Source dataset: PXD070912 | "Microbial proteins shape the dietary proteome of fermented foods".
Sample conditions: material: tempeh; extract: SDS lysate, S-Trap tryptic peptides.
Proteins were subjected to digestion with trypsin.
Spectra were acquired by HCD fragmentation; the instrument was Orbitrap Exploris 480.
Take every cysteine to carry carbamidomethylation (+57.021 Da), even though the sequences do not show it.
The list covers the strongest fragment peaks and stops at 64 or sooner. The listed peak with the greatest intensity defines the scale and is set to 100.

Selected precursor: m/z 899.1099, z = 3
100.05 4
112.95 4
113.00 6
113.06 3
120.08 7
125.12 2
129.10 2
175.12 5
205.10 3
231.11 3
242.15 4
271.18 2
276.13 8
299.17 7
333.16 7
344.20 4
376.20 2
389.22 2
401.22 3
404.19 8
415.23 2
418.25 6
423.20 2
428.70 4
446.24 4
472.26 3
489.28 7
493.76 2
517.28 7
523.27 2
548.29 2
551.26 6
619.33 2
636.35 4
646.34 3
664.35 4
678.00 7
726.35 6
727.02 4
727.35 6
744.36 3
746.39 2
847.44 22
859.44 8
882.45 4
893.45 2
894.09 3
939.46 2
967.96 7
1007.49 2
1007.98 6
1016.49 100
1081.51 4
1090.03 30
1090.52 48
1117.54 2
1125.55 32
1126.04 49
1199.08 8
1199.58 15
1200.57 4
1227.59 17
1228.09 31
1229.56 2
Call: GAIGFAFPGCPETFEKPQQQSSRR (prob. 99%)
Elemental formula: C118H179N35O36S
Calculated monoisotopic mass: 2694.2973 Da
Bonds covered: 11 of 23
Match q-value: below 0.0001
Precursor neutral mass: 2694.308 Da
Order not fixed by the main ion series: G1-I3, P8-G9, P11-E12, T13-K16, P17-Q18, Q19-R23
Fragment ions:
* 120.08 = imm(F)
* 175.12 = y1
* 205.10 = int(GF)
* 242.15 = b3
* 271.18 = a4
* 276.13 = int(GFA)
* 299.17 = b4
* 389.22 = int(AIGF)
* 418.25 = a5
* 423.20 = int(GFAF)
* 446.24 = b5
* 489.28 = a6
* 493.76 = y8^2+
* 517.28 = b6
* 636.35 = a7
* 646.34 = b7-18
* 664.35 = b7
* 744.36 = y6-17
* 746.39 = y12^2+
* 859.44 = y14^2+
* 939.46 = y15^2+
* 967.96 = b18^2+
* 1007.49 = y17-18^2+
* 1007.98 = y17-17^2+
* 1016.49 = y17^2+
* 1081.51 = y18-17^2+
* 1090.03 = y18^2+
* 1125.55 = y19^2+
* 1126.04 = y19^2+ M+1
* 1199.08 = y20^2+
* 1199.58 = y20^2+ M+1
* 1227.59 = y21^2+
* 1228.09 = y21^2+ M+1